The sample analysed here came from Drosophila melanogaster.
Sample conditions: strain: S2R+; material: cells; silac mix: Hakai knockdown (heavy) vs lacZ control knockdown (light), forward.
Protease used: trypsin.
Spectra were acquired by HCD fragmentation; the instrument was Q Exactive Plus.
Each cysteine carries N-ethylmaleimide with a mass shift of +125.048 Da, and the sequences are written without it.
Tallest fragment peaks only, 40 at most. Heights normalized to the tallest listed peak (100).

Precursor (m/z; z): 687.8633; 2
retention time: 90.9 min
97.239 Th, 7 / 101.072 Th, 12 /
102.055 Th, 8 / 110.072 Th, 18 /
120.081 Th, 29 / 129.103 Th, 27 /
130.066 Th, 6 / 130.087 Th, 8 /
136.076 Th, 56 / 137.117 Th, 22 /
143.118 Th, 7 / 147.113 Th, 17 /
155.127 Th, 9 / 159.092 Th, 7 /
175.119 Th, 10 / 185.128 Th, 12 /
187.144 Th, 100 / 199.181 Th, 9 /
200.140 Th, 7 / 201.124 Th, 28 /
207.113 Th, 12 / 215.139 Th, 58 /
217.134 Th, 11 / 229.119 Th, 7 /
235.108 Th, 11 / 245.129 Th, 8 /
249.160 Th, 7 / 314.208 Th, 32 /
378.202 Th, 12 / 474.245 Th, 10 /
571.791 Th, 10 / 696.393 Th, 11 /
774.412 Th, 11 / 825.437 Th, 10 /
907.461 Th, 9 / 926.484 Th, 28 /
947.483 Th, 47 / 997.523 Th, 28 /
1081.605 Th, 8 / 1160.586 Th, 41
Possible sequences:
1) TLYATEYSSLVK | 99%
Formula: C63H99N13O21
Calculated mass: 1373.7078 Da
Cleavages seen: 6 of 11
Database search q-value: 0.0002
Precursor neutral mass: 1373.712 Da
Fragment assignments:
97.239 Th, 7 [?] / 101.072 Th, 12 [?] /
102.055 Th, 8 [imm(E)] / 110.072 Th, 18 [?] /
120.081 Th, 29 [?] / 129.103 Th, 27 [y1-H2O+] /
130.066 Th, 6 [?] / 130.087 Th, 8 [y1-NH3+] /
136.076 Th, 56 [imm(Y)] / 137.117 Th, 22 [?] /
143.118 Th, 7 [?] / 147.113 Th, 17 [y1+] /
155.127 Th, 9 [?] / 159.092 Th, 7 [?] /
175.119 Th, 10 [?] / 185.128 Th, 12 [?] /
187.144 Th, 100 [a2+] / 199.181 Th, 9 [?] /
200.140 Th, 7 [?] / 201.124 Th, 28 [int SL] /
207.113 Th, 12 [int YA-CO] / 215.139 Th, 58 [b2+] /
217.134 Th, 11 [?] / 229.119 Th, 7 [?] /
235.108 Th, 11 [int YA] / 245.129 Th, 8 [?] /
249.160 Th, 7 [?] / 314.208 Th, 32 [?] /
378.202 Th, 12 [b3+] / 474.245 Th, 10 [?] /
571.791 Th, 10 [y10-H2O++] / 696.393 Th, 11 [y6+] /
774.412 Th, 11 [?] / 825.437 Th, 10 [y7+] /
907.461 Th, 9 [?] / 926.484 Th, 28 [y8+] /
947.483 Th, 47 [?] / 997.523 Th, 28 [y9+] /
1081.605 Th, 8 [?] / 1160.586 Th, 41 [y10+]